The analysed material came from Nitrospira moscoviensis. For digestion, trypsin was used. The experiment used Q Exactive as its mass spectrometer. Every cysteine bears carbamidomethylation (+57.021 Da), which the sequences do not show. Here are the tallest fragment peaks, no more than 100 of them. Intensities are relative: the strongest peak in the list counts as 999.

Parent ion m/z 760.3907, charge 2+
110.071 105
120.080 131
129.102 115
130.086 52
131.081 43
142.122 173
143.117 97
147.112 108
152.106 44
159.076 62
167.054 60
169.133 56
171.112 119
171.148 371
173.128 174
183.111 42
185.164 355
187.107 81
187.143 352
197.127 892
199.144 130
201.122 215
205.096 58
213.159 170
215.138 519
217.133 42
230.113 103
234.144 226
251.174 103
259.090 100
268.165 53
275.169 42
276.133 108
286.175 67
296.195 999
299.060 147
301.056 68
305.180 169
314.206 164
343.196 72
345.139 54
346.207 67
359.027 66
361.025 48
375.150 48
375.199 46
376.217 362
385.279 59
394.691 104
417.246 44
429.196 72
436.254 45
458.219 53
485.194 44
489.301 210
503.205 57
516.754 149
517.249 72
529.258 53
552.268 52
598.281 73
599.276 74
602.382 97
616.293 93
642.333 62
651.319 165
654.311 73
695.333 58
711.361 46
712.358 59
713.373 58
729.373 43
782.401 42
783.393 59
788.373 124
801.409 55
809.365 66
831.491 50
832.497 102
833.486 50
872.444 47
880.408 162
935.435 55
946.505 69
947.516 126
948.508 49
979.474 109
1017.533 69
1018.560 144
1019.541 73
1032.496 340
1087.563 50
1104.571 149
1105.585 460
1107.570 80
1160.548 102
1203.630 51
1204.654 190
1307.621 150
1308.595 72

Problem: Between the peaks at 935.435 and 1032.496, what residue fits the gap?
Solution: The step is 97.061; proline (P) has residue mass 97.053 and matches it.

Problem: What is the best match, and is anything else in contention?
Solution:
1) VIFGAPFHFNQSR (prob. 0.99)

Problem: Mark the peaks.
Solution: 110.071 -> imm H; 120.080 -> imm F; 185.164 -> a_2; 213.159 -> b_2; 394.691 -> y_6(2+); 417.246 -> b_4; 516.754 -> y_8(2+); 552.268 -> y_9(2+); 651.319 -> y_5; 654.311 -> y_11(2+); 788.373 -> y_6; 935.435 -> y_7; 1032.496 -> y_8; 1160.548 -> y_10; 1307.621 -> y_11
Likely interfering peptide: LTVVSADTQLLAASK, charge 2, m/z 758.93; its peaks: 147.112 -> y_1; 215.138 -> b_2; 234.144 -> y_2; 305.180 -> y_3; 314.206 -> b_3; 376.217 -> y_4; 489.301 -> y_5; 602.382 -> y_6; 831.491 -> y_8